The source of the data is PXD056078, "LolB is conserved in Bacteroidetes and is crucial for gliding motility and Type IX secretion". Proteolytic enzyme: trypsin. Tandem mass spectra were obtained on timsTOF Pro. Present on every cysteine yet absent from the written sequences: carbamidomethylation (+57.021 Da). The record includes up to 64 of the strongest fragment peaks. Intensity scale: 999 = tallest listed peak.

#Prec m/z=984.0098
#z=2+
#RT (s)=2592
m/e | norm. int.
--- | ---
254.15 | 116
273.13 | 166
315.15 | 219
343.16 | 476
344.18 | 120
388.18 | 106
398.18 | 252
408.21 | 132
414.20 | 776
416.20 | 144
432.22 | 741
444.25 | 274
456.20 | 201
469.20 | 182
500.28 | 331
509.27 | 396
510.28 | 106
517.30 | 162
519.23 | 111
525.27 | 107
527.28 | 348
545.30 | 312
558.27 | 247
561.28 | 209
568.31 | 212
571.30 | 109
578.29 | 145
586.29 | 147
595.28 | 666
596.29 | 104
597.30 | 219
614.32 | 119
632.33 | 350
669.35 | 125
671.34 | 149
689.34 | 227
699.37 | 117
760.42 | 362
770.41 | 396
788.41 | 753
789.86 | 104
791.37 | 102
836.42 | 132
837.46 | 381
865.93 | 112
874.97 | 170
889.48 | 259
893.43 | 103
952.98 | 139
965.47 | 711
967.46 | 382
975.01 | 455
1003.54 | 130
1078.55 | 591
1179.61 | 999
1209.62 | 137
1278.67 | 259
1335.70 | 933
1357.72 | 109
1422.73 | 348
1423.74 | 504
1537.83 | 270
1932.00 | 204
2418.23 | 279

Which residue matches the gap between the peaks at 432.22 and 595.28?
Gap: 163.06 | Match: tyrosine (Y) | Residue mass: 163.06

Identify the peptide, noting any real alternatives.
- TTSAALSGVTLEQLYQER (confidence 0.99)

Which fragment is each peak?
- y3, 432.22
- y4, 595.28
- y6, 836.42
- y7, 965.47
- y8, 1078.55
- y9, 1179.61
- y10, 1278.67
- y11, 1335.70
- y12, 1422.73
- b6, 545.30
- b7, 632.33
- b8, 689.34
- b9, 788.41
- b10, 889.48
- b4-H2O, 343.16
- b5-H2O, 414.20
- b6-H2O, 527.28
- b7-H2O, 614.32
- b8-H2O, 671.34
- b9-H2O, 770.41
- a6, 517.30
- a9, 760.42
- precursor-H2O^2+, 975.01
- y12 iso1, 1423.74

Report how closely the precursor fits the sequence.
With a calculated m/z of 984.0076, the error comes to +2.2 ppm.

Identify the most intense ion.
Identity of m/z 1179.61: y9 - the last 9 residues (TLEQLYQER), charge 1+.